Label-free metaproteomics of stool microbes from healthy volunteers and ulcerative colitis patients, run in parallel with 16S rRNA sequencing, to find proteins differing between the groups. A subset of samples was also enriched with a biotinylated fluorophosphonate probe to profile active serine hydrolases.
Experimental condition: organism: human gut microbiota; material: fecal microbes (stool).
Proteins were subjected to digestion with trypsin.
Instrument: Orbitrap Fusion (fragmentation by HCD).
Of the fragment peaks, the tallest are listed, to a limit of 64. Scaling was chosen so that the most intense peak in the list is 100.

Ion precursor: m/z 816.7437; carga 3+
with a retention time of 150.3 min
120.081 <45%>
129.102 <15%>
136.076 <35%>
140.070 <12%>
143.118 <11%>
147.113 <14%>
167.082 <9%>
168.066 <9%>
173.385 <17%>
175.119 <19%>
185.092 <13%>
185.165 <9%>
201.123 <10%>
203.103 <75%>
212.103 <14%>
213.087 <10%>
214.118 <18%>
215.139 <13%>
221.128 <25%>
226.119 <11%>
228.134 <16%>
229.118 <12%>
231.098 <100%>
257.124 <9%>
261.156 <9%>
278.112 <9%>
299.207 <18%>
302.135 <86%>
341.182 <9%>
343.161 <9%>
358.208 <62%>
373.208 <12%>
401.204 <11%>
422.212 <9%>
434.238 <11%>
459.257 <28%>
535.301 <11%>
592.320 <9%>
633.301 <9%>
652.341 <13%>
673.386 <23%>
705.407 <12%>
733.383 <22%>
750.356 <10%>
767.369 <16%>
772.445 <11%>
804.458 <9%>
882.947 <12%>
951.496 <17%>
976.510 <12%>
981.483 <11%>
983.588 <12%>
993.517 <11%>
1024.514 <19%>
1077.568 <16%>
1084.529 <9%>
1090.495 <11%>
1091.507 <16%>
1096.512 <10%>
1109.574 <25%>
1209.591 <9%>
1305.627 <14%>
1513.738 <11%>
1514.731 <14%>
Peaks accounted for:
m/z 120.081: imm. F
m/z 129.102: y_1-H2O+
m/z 147.113: y_1+
m/z 201.123: int VT
m/z 203.103: a_2+
m/z 212.103: int PN
m/z 213.087: b_2-H2O+
m/z 215.139: int TL
m/z 221.128: y_4-H2O++
m/z 228.134: int QV
m/z 231.098: b_2+
m/z 261.156: y_2+
m/z 302.135: b_3+
m/z 341.182: y_3-NH3+
m/z 358.208: y_3+
m/z 373.208: a_4+
m/z 401.204: b_4+
m/z 422.212: int GQVH
m/z 459.257: y_4+
m/z 673.386: y_6+
m/z 976.510: y_9+
m/z 1024.514: y_18++
m/z 1077.568: y_20-CH4SO++
m/z 1109.574: y_20++
m/z 1513.738: y_13+
m/z 1514.731: y_13+ isotope
ID: TEAVGQVHIFFQDGM(ox)VTLTPNK
Confidence: 99%
Runners-up: none
PTMs: oxidation on M15 | Formula: C109H170N28O34S | Monoisotopic mass: 2447.2155 Da | Mass error: -2.5 ppm | Share of listed intensity explained: 58% | Measured neutral mass: 2447.209 Da